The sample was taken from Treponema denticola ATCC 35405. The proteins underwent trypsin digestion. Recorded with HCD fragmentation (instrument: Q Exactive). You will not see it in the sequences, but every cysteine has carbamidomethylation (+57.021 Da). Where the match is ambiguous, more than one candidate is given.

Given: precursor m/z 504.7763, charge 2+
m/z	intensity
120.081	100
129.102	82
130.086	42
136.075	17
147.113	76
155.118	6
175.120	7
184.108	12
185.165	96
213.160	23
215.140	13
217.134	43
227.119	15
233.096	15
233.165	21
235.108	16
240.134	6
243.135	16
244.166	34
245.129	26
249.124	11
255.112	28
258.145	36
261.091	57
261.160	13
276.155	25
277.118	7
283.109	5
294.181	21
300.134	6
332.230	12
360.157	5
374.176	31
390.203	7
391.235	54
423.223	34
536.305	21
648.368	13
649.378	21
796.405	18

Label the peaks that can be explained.
120.081 (immonium F), 129.102 (y1-H2O), 130.086 (y1-NH3), 147.113 (y1), 185.165 (a2), 213.160 (b2), 215.140 (internal EI-CO), 233.096 (internal ME-CO), 233.165 (internal IF-CO), 243.135 (internal EI), 249.124 (internal FE-CO), 258.145 (y2-H2O), 261.091 (internal ME), 261.160 (internal IF), 276.155 (y2), 277.118 (internal FE), 360.157 (internal VME), 374.176 (internal MEI), 390.203 (internal EIF), 423.223 (y3), 536.305 (y4)

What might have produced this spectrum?
LVMEIFEK
P(correct): 98%